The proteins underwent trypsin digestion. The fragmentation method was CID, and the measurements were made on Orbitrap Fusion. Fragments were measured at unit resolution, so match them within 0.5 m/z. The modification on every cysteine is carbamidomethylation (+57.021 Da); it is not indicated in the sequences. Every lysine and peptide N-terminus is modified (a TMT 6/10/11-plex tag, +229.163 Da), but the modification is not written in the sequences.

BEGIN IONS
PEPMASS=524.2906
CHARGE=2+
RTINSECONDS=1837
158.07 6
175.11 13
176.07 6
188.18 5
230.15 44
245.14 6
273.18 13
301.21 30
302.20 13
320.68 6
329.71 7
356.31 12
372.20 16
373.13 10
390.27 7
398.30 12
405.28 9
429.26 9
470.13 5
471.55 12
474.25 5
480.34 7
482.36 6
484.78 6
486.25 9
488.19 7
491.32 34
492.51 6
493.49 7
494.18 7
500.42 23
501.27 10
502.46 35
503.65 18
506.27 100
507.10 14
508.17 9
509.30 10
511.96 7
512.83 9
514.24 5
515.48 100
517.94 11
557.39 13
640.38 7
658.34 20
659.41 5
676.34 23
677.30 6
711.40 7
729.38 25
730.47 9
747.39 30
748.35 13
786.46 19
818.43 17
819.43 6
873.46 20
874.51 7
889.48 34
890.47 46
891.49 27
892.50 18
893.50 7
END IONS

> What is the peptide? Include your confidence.
1. AAGGATAGSR, 0.99

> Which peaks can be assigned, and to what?
precursor-H2O^2	515.48
y5	491.32
b1	301.21
y9	747.39
b7	729.38
y8	676.34
b6	658.34
b9	873.46
b8	786.46
b2 or y4-H2O	372.20
b5	557.39
y1	175.11
y9 M+1	748.35
a1	273.18
b4	486.25
b7 M+1	730.47
b3	429.26
b7-H2O	711.40
b9 M+1	874.51
y4	390.27
b6-H2O	640.38
y2-NH3	245.14
y1-NH3	158.07
y8 M+1	677.30
y5 M+1	492.51
y5-NH3	474.25